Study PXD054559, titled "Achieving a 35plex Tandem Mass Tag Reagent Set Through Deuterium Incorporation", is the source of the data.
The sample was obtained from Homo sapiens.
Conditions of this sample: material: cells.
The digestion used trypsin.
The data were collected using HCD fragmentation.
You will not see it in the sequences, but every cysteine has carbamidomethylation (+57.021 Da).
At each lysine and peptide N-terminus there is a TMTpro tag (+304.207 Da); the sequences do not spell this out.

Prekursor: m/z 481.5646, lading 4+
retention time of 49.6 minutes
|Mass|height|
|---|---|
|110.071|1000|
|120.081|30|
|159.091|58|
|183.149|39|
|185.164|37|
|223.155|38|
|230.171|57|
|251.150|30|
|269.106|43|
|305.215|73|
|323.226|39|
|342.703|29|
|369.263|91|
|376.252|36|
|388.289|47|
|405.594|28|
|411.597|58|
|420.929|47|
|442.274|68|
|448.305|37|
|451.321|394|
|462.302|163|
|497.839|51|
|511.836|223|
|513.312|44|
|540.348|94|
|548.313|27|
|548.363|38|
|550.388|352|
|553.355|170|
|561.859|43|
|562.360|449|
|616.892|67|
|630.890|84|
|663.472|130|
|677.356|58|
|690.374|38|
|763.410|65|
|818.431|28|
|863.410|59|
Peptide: KWVTHLVK
Certainty: 99%
Also possible: n/a
Modified residues: only the fixed ones | Calculated monoisotopic mass: 1922.2287 Da | Intensity explained: 74% | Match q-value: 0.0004 | Protein's organism: Homo sapiens
Fragment ions: {"y1": 451.32, "y2": 550.39, "y3": 663.47, "b1^2+": 369.26, "b2^2+": 462.30, "b3^2+": 511.84, "b4^2+": 562.36, "b5^2+": 630.89, "b5^3+": 420.93, "b4-H2O^2+": 553.36, "int(HL-CO)": 223.16, "int(HL)": 251.15, "immonium H": 110.07, "immonium W": 159.09, "intact tag": 305.22}